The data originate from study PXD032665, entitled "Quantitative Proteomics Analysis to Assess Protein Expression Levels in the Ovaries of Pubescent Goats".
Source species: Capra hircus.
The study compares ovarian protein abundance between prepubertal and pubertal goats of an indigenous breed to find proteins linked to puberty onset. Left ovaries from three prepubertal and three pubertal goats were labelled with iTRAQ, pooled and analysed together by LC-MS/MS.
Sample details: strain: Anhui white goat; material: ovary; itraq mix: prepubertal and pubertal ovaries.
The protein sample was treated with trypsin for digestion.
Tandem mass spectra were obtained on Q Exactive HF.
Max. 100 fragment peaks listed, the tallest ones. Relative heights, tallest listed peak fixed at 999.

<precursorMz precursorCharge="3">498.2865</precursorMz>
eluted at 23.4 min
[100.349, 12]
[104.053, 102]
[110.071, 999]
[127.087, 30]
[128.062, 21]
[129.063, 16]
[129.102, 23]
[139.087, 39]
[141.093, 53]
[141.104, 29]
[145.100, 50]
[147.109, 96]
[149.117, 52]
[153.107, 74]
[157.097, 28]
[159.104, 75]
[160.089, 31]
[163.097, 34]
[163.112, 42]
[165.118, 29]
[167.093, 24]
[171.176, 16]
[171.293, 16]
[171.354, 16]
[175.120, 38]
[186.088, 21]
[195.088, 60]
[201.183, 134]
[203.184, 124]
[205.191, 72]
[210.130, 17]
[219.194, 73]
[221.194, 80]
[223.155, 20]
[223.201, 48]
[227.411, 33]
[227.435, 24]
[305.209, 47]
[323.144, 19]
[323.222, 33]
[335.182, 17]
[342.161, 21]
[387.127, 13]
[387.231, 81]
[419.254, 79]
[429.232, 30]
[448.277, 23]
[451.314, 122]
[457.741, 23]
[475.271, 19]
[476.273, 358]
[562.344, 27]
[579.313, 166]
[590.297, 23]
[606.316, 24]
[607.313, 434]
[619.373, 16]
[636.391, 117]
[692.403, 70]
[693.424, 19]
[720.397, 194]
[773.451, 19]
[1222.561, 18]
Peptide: (+304.21)-NGMLHGQK(+304.21) - high, 99%
PTMs: an iTRAQ 8-plex tag on the N-terminus and an iTRAQ 8-plex tag on K8
Elemental formula: C50[13C]14H109N19[15N]2O17S
Explained intensity: 65%
Cleavages seen: 7 of 7
Species: Capra hircus
Measured neutral mass: 1491.838 Da
Residues whose order the peaks leave open: none
Marked peaks: imm(H) 110.071, b3 607.313, b2 476.273, b4 720.397, a3 579.313, y1 451.314, y3 636.391, imm(M) 104.053, y4^2 387.231, b1 419.254, a4 692.403, int(HG) 195.088, tag ion 305.209, b5^2 429.232, y2-17 562.344, int(HG-28) 167.093, b6^2 457.741, a2 448.277, int(GQ) 186.088, y4 773.451, int(HGQ) 323.144, y3-17 619.373